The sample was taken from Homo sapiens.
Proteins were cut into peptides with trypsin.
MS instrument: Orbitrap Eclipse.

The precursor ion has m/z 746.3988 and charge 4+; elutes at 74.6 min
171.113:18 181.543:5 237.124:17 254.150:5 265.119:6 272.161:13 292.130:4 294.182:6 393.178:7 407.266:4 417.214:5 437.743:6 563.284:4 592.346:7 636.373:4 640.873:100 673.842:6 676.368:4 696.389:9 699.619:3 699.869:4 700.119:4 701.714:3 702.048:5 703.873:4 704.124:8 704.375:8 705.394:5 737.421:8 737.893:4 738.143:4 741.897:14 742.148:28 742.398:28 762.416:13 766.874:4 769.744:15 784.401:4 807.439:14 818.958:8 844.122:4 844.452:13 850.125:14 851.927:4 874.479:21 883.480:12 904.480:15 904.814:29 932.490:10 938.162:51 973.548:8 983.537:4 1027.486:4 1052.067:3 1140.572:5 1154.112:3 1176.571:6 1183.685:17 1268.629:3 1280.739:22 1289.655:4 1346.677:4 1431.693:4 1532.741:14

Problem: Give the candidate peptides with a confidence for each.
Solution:
- AVTYQLGFHSIELNEPPLVHTAASLFK - high, 99%

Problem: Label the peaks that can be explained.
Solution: 640.873 = y12++ | 938.162 = y25+++ | 904.814 = y24+++ iso1 | 742.148 = precursor-NH3++++ | 742.398 = precursor-NH3++++ iso1 | 1280.739 = y12 | 874.479 = y8 | 171.113 = b2 | 1183.685 = y11 | 237.124 = int. TY-CO | 904.480 = y24+++ | 769.744 = y21+++ | 807.439 = y22+++ | 741.897 = precursor-H2O++++ | 850.125 = y23+++ | 272.161 = b3 | 762.416 = y14++ | 883.480 = y16++ | 696.389 = y13-H2O++ | 737.421 = y7 | 818.958 = y15++ | 704.375 = y25++++ iso2 | 704.124 = y25++++ iso1 | 973.548 = y9 | 393.178 = int. TYQ | 592.346 = y11++ | 437.743 = y8++ | 265.119 = int. TY | 673.842 = b12++ | 294.182 = y2 | 705.394 = y13++ | 702.048 = y19+++ iso1 | 254.150 = b3-H2O | 417.214 = b4-H2O | 703.873 = y25++++ | 676.368 = b6 | 1346.677 = b12 | 292.130 = int. YQ | 407.266 = y3 | 851.927 = b15++ | 983.537 = y18++ | 563.284 = b5 | 636.373 = y6 | 701.714 = y19+++ | 1052.067 = y19++ | 1154.112 = y21++